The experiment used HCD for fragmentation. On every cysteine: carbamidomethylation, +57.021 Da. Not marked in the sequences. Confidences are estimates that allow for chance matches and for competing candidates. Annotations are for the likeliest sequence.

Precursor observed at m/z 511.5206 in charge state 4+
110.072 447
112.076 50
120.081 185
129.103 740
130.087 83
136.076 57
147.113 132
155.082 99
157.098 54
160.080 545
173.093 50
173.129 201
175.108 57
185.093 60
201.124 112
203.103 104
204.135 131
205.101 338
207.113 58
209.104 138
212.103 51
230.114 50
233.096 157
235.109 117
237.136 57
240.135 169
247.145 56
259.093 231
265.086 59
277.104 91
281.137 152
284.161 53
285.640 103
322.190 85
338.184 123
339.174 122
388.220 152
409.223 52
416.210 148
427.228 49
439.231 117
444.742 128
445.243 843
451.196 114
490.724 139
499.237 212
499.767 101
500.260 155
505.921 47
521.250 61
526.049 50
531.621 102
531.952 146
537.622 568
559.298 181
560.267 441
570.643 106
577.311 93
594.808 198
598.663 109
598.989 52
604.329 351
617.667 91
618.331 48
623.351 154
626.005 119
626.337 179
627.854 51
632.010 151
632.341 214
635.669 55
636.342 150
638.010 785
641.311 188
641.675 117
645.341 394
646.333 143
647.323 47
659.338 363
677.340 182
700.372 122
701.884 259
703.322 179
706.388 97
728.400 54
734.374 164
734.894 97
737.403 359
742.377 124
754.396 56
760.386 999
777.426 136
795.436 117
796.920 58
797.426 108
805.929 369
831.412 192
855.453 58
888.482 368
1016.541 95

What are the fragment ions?
- y1 +K, 147.113
- y2 +G, 204.135
- y4 +PS, 388.220
- y5 +G, 445.243
- y6 +D, 560.267
- y7 +V, 659.338
- y8 +T, 760.386
- y9 +K, 888.482
- y9++, 444.742
- y10 +Q, 1016.541
- y11++ +T, 559.298
- y13++ +TA, 645.341
- y14++ +I, 701.884
- y15++ +A, 737.403
- y16++ +H, 805.929
- y16+++, 537.622
- y17+++ +V, 570.643
- y18+++ +T, 604.329
- y19+++ +T, 638.010
- b2 +MT, 233.096
- b5++ +TVH, 285.640
- b6 +A, 641.311
- b7 +I, 754.396
- y1-H2O, 129.103
- y1-NH3, 130.087
- y5-H2O, 427.228
- y8-H2O, 742.377
- y10-H2O++, 499.767
- y10-NH3++, 500.260
- y13-H2O++, 636.342
- y15-H2O++, 728.400
- y16-H2O++, 796.920
- y16-NH3++, 797.426
- a2, 205.101
- int. GP, 155.082
- int. PS-CO, 157.098
- int. TA, 173.093
- int. TV-CO, 173.129
- int. TT-CO, 175.108
- int. PS, 185.093
- int. TV, 201.124
- int. TT, 203.103
- int. HA, 209.104
- int. TQ-H2O, 212.103
- int. TQ, 230.114
- int. VH, 237.136
- int. HAI, 322.190
- int. TVH, 338.184
- int. TVHA, 409.223
- int. TTVH, 439.231
- immonium H, 110.072

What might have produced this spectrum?
1) MTTVHAITATQKTVDGPSGK	almost certain, 99%

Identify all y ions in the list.
y1, y2, y4, y5, y6, y7, y8, y9, y10, y11, y13, y14, y15, y16, y17, y18 and y19.

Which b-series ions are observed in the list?
b2, b5, b6 and b7.

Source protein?
Glyceraldehyde-3-phosphate dehydrogenase (GAPDH, P04406), residues 175 to 194.

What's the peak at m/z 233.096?
The ion b2 gives the peak at m/z 233.096; it corresponds to the first 2 residues (MT), charge 1+.